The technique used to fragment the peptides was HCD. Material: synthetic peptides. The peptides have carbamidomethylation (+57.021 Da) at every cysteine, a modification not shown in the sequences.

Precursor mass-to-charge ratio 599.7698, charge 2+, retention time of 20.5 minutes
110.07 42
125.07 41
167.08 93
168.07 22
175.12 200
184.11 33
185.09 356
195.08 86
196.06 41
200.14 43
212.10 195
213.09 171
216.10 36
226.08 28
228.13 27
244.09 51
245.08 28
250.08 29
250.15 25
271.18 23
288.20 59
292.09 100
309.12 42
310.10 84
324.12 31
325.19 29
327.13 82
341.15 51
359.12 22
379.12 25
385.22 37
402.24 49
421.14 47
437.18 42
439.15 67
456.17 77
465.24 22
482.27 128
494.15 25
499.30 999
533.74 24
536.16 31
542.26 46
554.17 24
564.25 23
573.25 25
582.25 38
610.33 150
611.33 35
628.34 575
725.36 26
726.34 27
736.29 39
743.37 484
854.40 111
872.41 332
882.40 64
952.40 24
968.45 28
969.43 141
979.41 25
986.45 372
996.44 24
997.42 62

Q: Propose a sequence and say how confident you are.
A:
1) DPNEDEPNIR - 99%

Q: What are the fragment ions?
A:
  499.30 y4
  628.34 y5
  743.37 y6
  986.45 y8
  185.09 a2
  872.41 y7
  175.12 y1
  212.10 int(PN)
  213.09 b2
  610.33 y5-H2O
  969.43 y8-NH3
  482.27 y4-NH3
  854.40 y7-H2O
  195.08 b2-H2O
  310.10 b3-NH3
  327.13 b3
  456.17 b4
  439.15 b4-NH3
  288.20 y2
  244.09 int(NE)
  341.15 int(PNE)
  402.24 y3
  542.26 y9^2
  200.14 int(NI-CO)
  309.12 b3-H2O
  385.22 y3-NH3
  216.10 int(NE-CO)
  184.11 int(PN-CO)
  325.19 int(PNI)
  245.08 int(ED)
  226.08 int(NE-H2O)
  968.45 y8-H2O
  726.34 y6-NH3
  228.13 int(NI)
  725.36 y6-H2O
  533.74 y9-NH3^2
  554.17 b5-NH3
  271.18 y2-NH3
  359.12 int(NED)